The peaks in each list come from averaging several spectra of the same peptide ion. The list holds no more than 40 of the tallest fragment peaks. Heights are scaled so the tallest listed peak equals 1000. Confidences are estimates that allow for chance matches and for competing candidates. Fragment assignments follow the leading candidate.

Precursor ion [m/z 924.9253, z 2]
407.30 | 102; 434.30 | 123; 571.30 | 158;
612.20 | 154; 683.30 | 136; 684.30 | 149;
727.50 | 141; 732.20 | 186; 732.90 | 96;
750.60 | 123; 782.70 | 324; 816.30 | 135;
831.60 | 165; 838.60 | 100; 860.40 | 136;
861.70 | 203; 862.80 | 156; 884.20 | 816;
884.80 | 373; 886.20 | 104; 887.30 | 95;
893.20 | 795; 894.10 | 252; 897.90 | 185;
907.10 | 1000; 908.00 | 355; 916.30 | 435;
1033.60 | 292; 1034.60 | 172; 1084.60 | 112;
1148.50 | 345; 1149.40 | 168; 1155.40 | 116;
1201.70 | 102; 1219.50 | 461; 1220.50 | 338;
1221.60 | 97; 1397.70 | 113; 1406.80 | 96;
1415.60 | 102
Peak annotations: 434.30 (y4) | 571.30 (y5) | 684.30 (y6) | 1033.60 (y9) | 1148.50 (y10) | 1219.50 (y11) | 732.20 (y13++) | 782.70 (y14++) | 860.40 (y16++) | 816.30 (b8) | 1415.60 (b13) | 612.20 (b6-H2O) | 683.30 (b7-H2O) | 1397.70 (b13-H2O) | 916.30 (parent-H2O++) | 1034.60 (y9 13C) | 1149.40 (y10 13C) | 1220.50 (y11 13C)
Potential peptides:
1) EGVTGWADTTM(ox)LHSEAK (confident, 99%)
PTMs: oxidation on M11 | Elemental formula: C78H121N21O29S | Intensity explained: 41% | Bond coverage: 9 of 16 | Stretches of unproven order: G2-V3, G5-W6, T9-M11, S14-K17

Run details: The biological source of the sample is Escherichia coli. The method of fragmentation was CID. The fragment scans are low resolution (about ±0.5 m/z).